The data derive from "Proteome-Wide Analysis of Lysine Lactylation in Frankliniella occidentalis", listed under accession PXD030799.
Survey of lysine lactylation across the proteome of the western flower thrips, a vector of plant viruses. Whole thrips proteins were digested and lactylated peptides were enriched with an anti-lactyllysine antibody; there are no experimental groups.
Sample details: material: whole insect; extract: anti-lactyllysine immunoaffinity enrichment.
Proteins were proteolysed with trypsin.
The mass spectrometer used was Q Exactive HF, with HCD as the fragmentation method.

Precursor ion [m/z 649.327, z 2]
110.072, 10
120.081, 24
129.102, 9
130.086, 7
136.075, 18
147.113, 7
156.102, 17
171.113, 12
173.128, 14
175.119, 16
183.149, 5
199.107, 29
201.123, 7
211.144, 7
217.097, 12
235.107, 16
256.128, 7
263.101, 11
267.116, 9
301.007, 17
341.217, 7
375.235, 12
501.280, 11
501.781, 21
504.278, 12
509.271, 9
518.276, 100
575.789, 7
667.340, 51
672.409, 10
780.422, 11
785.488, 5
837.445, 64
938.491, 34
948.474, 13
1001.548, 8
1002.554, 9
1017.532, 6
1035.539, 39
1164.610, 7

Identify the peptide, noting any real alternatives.
FDPTGIYEK[+72.0211]R
Est. probability: 90%

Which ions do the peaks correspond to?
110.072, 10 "unassigned"
120.081, 24 "immonium F"
129.102, 9 "unassigned"
130.086, 7 "unassigned"
136.075, 18 "immonium Y"
147.113, 7 "unassigned"
156.102, 17 "unassigned"
171.113, 12 "internal GI"
173.128, 14 "unassigned"
175.119, 16 "y1"
183.149, 5 "unassigned"
199.107, 29 "internal PT"
201.123, 7 "unassigned"
211.144, 7 "unassigned"
217.097, 12 "unassigned"
235.107, 16 "a2"
256.128, 7 "internal PTG"
263.101, 11 "b2"
267.116, 9 "unassigned"
301.007, 17 "unassigned"
341.217, 7 "unassigned"
375.235, 12 "y2"
501.280, 11 "unassigned"
501.781, 21 "unassigned"
504.278, 12 "y3"
509.271, 9 "y8-H2O++"
518.276, 100 "y8++"
575.789, 7 "y9++"
667.340, 51 "y4"
672.409, 10 "unassigned"
780.422, 11 "y5"
785.488, 5 "unassigned"
837.445, 64 "y6"
938.491, 34 "y7"
948.474, 13 "unassigned"
1001.548, 8 "unassigned"
1002.554, 9 "unassigned"
1017.532, 6 "y8-H2O"
1035.539, 39 "y8"
1164.610, 7 "unassigned"

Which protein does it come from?
Ejaculatory bulb-specific protein 3 (LOC113207285, A0A6J1SFU6, Frankliniella occidentalis), residues 113 to 122; the same sequence is also encoded elsewhere (other genes: 1).